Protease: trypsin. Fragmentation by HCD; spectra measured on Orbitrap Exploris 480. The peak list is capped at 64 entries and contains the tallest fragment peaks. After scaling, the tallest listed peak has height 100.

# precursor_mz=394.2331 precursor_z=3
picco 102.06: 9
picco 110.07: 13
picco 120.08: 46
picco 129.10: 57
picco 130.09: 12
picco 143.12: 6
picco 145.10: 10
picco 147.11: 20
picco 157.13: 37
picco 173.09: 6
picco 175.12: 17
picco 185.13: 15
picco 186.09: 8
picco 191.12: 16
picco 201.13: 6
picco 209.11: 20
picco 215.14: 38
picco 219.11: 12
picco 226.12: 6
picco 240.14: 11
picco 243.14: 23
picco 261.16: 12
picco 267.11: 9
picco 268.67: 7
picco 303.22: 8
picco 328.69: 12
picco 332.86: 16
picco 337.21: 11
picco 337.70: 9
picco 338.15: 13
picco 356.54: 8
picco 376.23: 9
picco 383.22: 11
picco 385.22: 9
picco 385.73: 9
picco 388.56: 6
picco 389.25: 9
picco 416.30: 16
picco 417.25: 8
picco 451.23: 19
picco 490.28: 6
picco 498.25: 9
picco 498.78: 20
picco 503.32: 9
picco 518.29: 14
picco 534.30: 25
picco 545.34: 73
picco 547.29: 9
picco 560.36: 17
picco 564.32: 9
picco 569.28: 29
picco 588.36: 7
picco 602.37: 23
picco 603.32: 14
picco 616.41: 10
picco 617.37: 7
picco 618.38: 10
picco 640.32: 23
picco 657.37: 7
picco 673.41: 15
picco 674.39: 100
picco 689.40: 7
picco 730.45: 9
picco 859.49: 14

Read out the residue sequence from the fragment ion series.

The precursor at m/z 394.2331 with charge 3+ has a neutral mass of 1179.677 Da.

y series from the C-terminal end, starting value H2O + H+ (19.018):
y1 147.11: +128.09 = K
y2 261.16: +114.05 = N
y3 389.25: +128.09 = K
y4 518.29: +129.04 = E
y5 617.37: +99.08 = V
y6 730.45: +113.08 = L/I
y7 859.49: +129.04 = E
MH+ - last y ion: 321.19 = a gap, left open

Here is the b series, read from the N-terminus and starting from a proton (1.007):
b2 185.13: +184.12 = possibly A + L/I
b4 451.23: +266.10 = possibly E + H
b5 564.32: +113.09 = L/I

Across the two ladders, b 185.13 to the complement of y 859.49: 137.07 = H

These singly charged ions give only part of the sequence: <184.12>HELVEKNK. L = Leu or Ile.

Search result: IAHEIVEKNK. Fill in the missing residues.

- IA: calculated 184.121, observed 184.12
Whole peptide: calculated 1179.661 Da, measured 1179.677.

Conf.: 90%
Annotated peaks: 102.06 (E immonium), 110.07 (H immonium), 129.10 (y1-H2O+), 130.09 (y1-NH3+), 147.11 (y1+), 157.13 (a2+), 185.13 (b2+), 226.12 (b4++), 261.16 (y2+), 332.86 (y8+++), 338.15 (int. AHE), 356.54 (y9+++), 388.56 (precursor-NH3+++), 389.25 (y3+), 451.23 (b4+), 498.78 (y8++), 518.29 (y4+), 534.30 (y9++), 564.32 (b5+), 617.37 (y5+), 730.45 (y6+), 859.49 (y7+)